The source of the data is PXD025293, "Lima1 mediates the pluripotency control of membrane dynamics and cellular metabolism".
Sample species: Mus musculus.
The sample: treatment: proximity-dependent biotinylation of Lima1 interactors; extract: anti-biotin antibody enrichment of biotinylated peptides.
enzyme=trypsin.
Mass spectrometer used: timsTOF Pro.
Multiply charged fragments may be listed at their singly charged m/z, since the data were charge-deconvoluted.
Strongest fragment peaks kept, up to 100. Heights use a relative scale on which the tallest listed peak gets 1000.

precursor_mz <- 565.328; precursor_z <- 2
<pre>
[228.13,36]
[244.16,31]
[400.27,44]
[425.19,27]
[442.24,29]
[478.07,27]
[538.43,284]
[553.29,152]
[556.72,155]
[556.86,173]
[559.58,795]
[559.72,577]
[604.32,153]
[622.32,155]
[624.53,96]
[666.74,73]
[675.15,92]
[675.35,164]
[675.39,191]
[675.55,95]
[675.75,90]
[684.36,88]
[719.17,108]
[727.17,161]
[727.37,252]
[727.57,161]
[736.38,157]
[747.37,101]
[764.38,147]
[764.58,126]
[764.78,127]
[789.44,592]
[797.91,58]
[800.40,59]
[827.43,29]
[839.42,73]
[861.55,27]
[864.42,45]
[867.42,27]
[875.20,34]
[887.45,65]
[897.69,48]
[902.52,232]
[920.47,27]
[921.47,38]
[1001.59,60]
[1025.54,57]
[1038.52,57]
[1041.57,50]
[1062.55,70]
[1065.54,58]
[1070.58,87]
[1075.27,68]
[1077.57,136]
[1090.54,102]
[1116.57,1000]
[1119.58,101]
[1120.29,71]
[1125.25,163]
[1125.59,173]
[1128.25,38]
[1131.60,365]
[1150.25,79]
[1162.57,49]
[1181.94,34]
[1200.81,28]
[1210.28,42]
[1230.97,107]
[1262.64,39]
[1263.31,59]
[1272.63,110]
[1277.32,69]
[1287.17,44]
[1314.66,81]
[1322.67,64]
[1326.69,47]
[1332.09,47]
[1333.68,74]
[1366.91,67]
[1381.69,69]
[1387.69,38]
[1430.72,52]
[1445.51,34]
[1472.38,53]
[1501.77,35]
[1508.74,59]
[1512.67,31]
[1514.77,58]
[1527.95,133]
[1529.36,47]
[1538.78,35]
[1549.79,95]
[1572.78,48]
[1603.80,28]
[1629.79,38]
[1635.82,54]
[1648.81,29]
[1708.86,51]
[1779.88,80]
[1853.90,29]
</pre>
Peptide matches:
1. AGVINFQRPK, probability 80%
Neutral mass: 1128.641 Da
Ion assignments: 789.44 y6, 902.52 y7, 675.39 y5, 1001.59 y8, 400.27 y3, 228.13 b3, 244.16 y2